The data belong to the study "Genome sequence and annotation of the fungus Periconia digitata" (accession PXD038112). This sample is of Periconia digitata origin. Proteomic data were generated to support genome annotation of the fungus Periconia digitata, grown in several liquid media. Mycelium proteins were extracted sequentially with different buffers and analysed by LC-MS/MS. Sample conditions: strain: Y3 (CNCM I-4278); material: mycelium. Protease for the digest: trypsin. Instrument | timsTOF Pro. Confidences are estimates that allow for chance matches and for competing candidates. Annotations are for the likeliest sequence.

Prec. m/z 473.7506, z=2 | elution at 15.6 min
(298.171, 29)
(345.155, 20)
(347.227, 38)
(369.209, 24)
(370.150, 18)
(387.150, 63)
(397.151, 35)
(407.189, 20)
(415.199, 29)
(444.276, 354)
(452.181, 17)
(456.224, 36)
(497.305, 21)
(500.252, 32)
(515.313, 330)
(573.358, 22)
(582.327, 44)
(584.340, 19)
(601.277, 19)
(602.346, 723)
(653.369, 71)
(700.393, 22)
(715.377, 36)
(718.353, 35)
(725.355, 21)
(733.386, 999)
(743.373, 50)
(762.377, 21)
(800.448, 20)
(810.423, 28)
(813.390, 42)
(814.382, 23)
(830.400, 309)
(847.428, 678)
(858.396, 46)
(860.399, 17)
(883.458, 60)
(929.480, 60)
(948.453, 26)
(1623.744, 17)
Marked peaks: y3+ +LSK (347.227), y4+ +P (444.276), y5+ +A (515.313), y6+ +S (602.346), y7+ +M (733.386), y8+ +N (847.428), b3+ +VNM (345.155), y5-H2O+ (497.305), y6-H2O+ (584.340), y7-H2O+ (715.377), y8-NH3+ (830.400), internal PLS (298.171), internal SAPL (369.209)
Possible peptides:
1. VNMSAPLSK: very high
Mods: none
Mass error: -9.2 ppm
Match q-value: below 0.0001
Measured neutral mass: 945.487 Da